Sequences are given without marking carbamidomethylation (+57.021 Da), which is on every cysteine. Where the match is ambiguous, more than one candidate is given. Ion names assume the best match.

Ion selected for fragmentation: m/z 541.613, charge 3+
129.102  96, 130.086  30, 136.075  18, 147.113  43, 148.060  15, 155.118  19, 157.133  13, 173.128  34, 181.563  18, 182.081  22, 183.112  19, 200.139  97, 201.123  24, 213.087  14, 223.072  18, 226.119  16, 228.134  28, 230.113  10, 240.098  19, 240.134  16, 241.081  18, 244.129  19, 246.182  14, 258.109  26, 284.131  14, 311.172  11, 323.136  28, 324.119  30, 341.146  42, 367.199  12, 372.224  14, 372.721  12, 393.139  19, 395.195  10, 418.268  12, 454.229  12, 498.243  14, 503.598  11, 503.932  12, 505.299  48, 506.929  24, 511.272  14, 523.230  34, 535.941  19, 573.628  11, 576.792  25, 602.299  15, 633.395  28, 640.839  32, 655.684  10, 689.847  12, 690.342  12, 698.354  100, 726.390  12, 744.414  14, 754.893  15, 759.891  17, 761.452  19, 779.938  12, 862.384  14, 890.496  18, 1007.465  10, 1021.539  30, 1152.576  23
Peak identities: 698.354 is y(12)^2+; 200.139 is a(2); 129.102 is y(1)-18; 505.299 is y(5); 147.113 is y(1); 640.839 is y(11)^2+; 1021.539 is y(9); 130.086 is y(1)-17; 633.395 is y(6); 228.134 is b(2); 258.109 is int(EQ); 576.792 is y(10)^2+; 201.123 is y(4)-17^2+; 1152.576 is y(10); 240.098 is int(EQ-18); 535.941 is precursor-17^3+; 244.129 is int(DK); 761.452 is y(7); 890.496 is y(8); 754.893 is y(13)^2+; 602.299 is b(5); 862.384 is b(7); 372.224 is y(7)-18^2+; 246.182 is y(2); 511.272 is y(9)^2+; 690.342 is y(12)-17^2+ isotope; 418.268 is y(4); 689.847 is y(12)-17^2+; 503.932 is y(13)^3+ isotope; 454.229 is b(4)-17; 503.598 is y(13)^3+; 230.113 is int(EQ-28)
Best hit: NLDKMMEQKSTAVK - high, 99%
Monoisotopic mass: 1621.8168 Da
Share of listed intensity explained: 61%
From protein: Dihydrolipoyl dehydrogenase, mitochondrial (DLD, P09622)
Taxon: Homo sapiens
Observed mass: 1621.817 Da
Specificity: one end was not made by the enzyme
Residues whose order the peaks leave open: T11-A12

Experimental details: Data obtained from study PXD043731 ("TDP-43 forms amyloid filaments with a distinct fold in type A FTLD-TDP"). Material from Homo sapiens was analysed. Proteins were cut into peptides with chymotrypsin. The instrument was Orbitrap Eclipse, and the fragmentation method was HCD.